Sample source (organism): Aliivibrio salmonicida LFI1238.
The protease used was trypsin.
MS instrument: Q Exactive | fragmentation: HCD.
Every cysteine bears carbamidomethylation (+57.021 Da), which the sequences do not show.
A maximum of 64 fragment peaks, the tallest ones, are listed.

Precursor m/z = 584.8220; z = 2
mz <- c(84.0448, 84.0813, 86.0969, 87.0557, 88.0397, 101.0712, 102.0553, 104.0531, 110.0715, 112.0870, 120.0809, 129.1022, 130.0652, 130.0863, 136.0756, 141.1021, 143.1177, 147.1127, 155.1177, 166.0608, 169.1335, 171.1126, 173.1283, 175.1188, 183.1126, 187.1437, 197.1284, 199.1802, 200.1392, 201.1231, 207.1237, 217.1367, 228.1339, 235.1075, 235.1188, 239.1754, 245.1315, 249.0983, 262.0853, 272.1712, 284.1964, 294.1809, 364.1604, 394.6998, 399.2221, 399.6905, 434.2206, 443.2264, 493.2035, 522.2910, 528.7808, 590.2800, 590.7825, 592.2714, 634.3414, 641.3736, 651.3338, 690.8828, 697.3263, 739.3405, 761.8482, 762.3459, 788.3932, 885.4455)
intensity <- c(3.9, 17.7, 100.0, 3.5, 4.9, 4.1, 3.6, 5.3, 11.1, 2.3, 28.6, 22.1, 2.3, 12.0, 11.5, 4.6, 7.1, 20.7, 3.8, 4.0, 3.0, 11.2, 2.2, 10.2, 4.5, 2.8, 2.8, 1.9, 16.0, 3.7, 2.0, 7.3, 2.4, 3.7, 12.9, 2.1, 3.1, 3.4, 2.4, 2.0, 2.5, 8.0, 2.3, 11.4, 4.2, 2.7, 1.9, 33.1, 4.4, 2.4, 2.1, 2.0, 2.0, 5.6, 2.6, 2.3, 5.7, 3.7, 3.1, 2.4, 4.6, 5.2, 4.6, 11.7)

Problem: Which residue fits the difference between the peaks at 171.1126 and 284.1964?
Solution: gap=113.0838; residue=leucine or isoleucine (L/I); residue mass=113.0841

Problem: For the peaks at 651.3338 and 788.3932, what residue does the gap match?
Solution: A gap of 137.0594 fits histidine (H), residue mass 137.0589.

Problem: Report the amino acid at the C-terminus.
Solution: The residue is lysine (K).

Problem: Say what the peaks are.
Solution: 147.1127 = y1 +K | 294.1809 = y2 +F | 522.2910 = y4 +EV | 651.3338 = y5 +E | 788.3932 = y6 +H | 394.6998 = y6²⁺ | 885.4455 = y7 +P | 443.2264 = y7²⁺ | 171.1126 = b2 +LG | 284.1964 = b3 +L | 129.1022 = y1-H2O | 130.0863 = y1-NH3 | 434.2206 = y7-H2O²⁺ | 143.1177 = a2 | 207.1237 = int. PH-CO | 235.1188 = int. PH | 364.1604 = int. PHE | 493.2035 = int. PHEE | 592.2714 = int. PHEEV | 739.3405 = int. PHEEVF | 84.0448 = E-H2O immonium | 84.0813 = K-NH3 immonium | 86.0969 = L/I immonium | 102.0553 = E immonium | 110.0715 = H immonium | 120.0809 = F immonium

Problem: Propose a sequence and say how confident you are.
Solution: LGLPHEEVFK
Certainty: 99%

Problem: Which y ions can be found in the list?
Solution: y1, y2, y4, y5, y6 and y7.